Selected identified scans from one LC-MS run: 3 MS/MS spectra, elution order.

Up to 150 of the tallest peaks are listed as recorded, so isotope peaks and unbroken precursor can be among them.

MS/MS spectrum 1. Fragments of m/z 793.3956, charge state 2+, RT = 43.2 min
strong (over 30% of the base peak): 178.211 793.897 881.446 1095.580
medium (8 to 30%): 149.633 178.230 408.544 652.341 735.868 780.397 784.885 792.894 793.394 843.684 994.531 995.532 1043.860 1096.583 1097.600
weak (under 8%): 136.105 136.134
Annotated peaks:
- y6, 652.34
- y7, 780.40
- y8, 881.45
- y9, 994.53
- y10, 1095.58
- prec++, 792.89
- prec++ 13C, 793.39
- prec++ 13C2, 793.90
- y9 13C, 995.53
- y10 13C, 1096.58
First choice: C(cam)SK(gg)TLTQGGVTYR selected as M+1
Conf.: 90%
Alternatives: none
Mods: carbamidomethylation on C1 and a diglycine remnant of ubiquitin on K3 | Intensity explained: 55% | Cleavages seen: 5 of 12 | Measured neutral mass: 1584.777 Da (M+1 peak)

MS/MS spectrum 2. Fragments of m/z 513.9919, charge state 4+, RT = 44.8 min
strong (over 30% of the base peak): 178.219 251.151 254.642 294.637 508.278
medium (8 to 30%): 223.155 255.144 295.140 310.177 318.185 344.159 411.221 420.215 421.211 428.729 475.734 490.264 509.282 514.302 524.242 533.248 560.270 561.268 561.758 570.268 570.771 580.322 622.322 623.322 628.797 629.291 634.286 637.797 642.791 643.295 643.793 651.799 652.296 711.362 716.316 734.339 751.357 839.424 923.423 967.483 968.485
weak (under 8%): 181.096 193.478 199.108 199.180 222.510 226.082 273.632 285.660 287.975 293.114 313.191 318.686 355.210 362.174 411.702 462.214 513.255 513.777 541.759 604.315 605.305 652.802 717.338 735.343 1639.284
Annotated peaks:
- y2, 310.18
- y3, 411.22
- y4, 508.28
- y4++, 254.64
- y5, 622.32
- y6, 751.36
- b2, 251.15
- b4, 580.32
- b5, 711.36
- b6, 839.42
- b6++, 420.22
- b7, 967.48
- b8++, 541.76
- b9++, 570.27
- b10++, 651.80
- b11++, 716.32
- y4-H2O, 490.26
- y5-H2O, 604.32
- y6-NH3, 734.34
- b6-NH3++, 411.70
- b7-NH3++, 475.73
- b8-NH3++, 533.25
- b9-H2O++, 561.27
- b9-NH3++, 561.76
- b10-H2O++, 642.79
- a2, 223.16
- int(PT-H2O), 181.10
- int(PT), 199.11
- int(YE), 293.11
- int(PTY-H2O), 344.16
- int(PTY), 362.17
- y4++ 13C, 255.14
- y4 13C, 509.28
- b9++ 13C, 570.77
- y5 13C, 623.32
- b10-H2O++ 13C, 643.30
- b10-H2O++ 13C2, 643.79
- b10++ 13C, 652.30
- b10++ 13C2, 652.80
- y6-NH3 13C, 735.34
- b7 13C, 968.49
First choice: HLSK(gg)MQQN(deam)GYENPTYK
Conf.: 90%
Alternatives: none
Mods: a diglycine remnant of ubiquitin on K4 and deamidation on N8 | Error: +0.7 ppm | Intensity explained: 66% | Cleavages seen: 12 of 15 | Measured neutral mass: 2051.938 Da

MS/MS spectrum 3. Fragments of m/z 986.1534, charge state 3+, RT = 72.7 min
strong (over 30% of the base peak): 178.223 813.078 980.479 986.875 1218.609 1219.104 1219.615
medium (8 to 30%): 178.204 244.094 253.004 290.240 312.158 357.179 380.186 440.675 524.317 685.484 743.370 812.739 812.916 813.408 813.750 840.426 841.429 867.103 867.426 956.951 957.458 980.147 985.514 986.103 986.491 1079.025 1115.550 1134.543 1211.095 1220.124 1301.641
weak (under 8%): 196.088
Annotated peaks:
- y7, 743.37
- y8, 840.43
- y18++, 956.95
- y22++, 1218.61
- y23+++, 867.10
- b2, 244.09
- b3, 357.18
- prec-NH3+++, 980.15
- int(PALK(gg)), 524.32
- y8 13C, 841.43
- y18++ 13C, 957.46
- prec-NH3+++ 13C, 980.48
- y22++ 13C, 1219.10
- y22++ 13C2, 1219.62
- y22++ 13C3, 1220.12
First choice: QDLYPALK(gg)GVNTVFHC(cam)ASPPPSSNNK selected as M+1
Conf.: 90%
Alternatives: none
Mods: a diglycine remnant of ubiquitin on K8 and carbamidomethylation on C16 | Intensity explained: 49% | Cleavages seen: 6 of 25 | Measured neutral mass: 2955.438 Da (M+1 peak)

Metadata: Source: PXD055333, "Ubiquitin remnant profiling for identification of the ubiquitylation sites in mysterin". Biological source: Homo sapiens. Digestion of the proteins employed trypsin. How were the spectra acquired? On Orbitrap Fusion Lumos, using HCD.